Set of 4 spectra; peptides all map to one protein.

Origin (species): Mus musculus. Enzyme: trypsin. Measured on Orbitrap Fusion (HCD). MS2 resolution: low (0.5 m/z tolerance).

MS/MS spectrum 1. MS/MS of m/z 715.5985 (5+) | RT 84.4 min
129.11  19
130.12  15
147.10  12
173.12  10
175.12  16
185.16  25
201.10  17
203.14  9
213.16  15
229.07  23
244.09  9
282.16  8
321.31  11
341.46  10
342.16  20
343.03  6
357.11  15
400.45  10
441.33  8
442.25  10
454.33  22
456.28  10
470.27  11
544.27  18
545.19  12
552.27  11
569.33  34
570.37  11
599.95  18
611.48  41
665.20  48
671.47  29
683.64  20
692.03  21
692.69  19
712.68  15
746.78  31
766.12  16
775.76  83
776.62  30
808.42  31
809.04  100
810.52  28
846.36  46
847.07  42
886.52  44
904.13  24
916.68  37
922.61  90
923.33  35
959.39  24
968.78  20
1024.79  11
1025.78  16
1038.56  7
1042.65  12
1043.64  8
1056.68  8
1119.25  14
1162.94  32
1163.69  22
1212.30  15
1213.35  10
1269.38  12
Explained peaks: y1-H2O (129.11), y1 (147.10), a2 (185.16), b2 (213.16), b3 (342.16), y7^2+ (400.45), b4 (456.28), b5-NH3 (552.27), b5 (569.33), b5 isotope (570.37), y12^2+ (599.95), y6 (671.47), y21^3+ (746.78), y22^3+ (775.76), y23^3+ (808.42), b7 (810.52), y24^3+ (846.36), y17^2+ (904.13), y26^3+ (922.61), y18^2+ or b27^3+ (968.78), b9 (1038.56), y10 (1042.65), y10 isotope (1043.64), y21^2+ (1119.25), y22^2+ (1162.94), y23^2+ (1212.30)
What it could be:
1) VLENILQPMIVSGMLEHETIQGVSGVKPTGLRK, 0.99

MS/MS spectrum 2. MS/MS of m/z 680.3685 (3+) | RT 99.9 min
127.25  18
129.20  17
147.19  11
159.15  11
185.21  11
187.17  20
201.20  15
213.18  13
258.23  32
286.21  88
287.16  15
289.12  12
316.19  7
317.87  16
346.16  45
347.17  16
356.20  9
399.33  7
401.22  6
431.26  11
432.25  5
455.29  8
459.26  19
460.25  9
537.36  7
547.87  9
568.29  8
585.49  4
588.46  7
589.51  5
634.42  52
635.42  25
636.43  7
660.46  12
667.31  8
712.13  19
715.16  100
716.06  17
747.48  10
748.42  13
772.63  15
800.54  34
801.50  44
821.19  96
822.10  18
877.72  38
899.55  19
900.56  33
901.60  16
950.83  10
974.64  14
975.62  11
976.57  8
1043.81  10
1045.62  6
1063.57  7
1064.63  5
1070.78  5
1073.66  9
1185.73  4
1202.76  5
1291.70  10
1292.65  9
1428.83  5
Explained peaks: y1-H2O (129.20), y1 (147.19), imm. W (159.15), y3^2+ (187.17), a2 (258.23), b2 (286.21), y3-NH3 (356.20), b3 (399.33), y9^2+ (537.36), y14^3+ (547.87), y15^3+ (585.49), y6 (660.46), y12^2+ (715.16), y13^2+ (772.63), y14^2+ (821.19), y15^2+ (877.72), y8 (974.64), y9 (1073.66), y10-NH3 (1185.73), y10 (1202.76), y12 (1428.83)
What it could be:
1) VWIPDPEEVWKSAELLK, 0.99

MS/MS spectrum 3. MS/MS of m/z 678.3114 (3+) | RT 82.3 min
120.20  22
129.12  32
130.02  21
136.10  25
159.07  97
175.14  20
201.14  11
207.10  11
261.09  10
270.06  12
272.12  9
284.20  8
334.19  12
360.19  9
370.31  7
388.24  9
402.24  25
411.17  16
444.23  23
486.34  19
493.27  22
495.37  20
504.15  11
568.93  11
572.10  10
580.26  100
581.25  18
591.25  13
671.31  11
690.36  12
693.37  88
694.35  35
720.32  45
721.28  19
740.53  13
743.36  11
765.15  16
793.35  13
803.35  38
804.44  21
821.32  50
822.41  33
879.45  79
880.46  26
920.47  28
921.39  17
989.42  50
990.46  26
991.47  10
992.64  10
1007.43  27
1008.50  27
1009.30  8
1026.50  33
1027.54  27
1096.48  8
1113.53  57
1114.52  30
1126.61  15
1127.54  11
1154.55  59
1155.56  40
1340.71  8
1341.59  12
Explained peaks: imm. F (120.20), a1 (129.12), imm. W (159.07), y1 (175.14), y2-NH3 (261.09), b7^2+ (411.17), b4 (444.23), y4 (493.27), b9-H2O^2+ (495.37), b9^2+ (504.15), b10-H2O^2+ (568.93), y5 (580.26), y5 isotope (581.25), b5 (591.25), y6 (693.37), y6 isotope (694.35), b6 (720.32), b6 isotope (721.28), a7 (793.35), b7-H2O (803.35), b7-H2O isotope (804.44), b7 (821.32), b7 isotope (822.41), y7 (879.45), y7 isotope (880.46), b8 (920.47), b8 isotope (921.39), b9-H2O (989.42), b9-H2O isotope (990.46), b9 (1007.43), y8 (1026.50), y8 isotope (1027.54), y9-NH3 (1096.48), y9 (1113.53), y9 isotope (1114.52), b10 (1154.55), b10 isotope (1155.56), b11 (1340.71)
What it could be:
1) RGDDFETVSFWLSNTCR, 0.99

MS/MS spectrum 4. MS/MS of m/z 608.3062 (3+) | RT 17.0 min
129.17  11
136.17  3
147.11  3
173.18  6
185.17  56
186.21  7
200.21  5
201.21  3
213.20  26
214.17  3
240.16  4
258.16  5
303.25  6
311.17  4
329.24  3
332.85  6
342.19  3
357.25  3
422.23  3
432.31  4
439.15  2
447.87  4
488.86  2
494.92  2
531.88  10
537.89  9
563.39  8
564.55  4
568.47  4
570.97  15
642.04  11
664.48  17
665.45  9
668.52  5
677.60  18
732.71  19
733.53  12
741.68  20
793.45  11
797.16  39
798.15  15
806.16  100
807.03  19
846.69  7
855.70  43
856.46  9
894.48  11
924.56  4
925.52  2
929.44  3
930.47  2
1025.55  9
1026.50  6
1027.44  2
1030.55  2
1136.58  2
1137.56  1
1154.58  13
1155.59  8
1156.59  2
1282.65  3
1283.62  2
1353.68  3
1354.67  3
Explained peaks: y1-H2O (129.17), y1 (147.11), a2 (185.17), b2 (213.20), y2 (303.25), y5^2+ (332.85), b3 (342.19), y3 (432.31), y7^2+ (447.87), y13^3+ (537.89), y4 (563.39), y14^3+ (570.97), y10^2+ (642.04), y5 (664.48), y5 isotope (665.45), y11-H2O^2+ (668.52), y11^2+ (677.60), y12-H2O^2+ or y12-NH3^2+ (732.71), y12^2+ (741.68), y6 (793.45), y13-H2O^2+ (797.16), y13^2+ (806.16), y14^2+ (855.70), y7 (894.48), b8 (929.44), b8 isotope (930.47), y8 (1025.55), y8 isotope (1026.50), b9 (1030.55), y9 (1154.58), y9 isotope (1155.59), y10 (1282.65), y10 isotope (1283.62), y11 (1353.68), y11 isotope (1354.67)
What it could be:
1) IVEQAKEMTETMERK, 0.99

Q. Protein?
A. Unconventional myosin-Va (Myo5a, Q99104).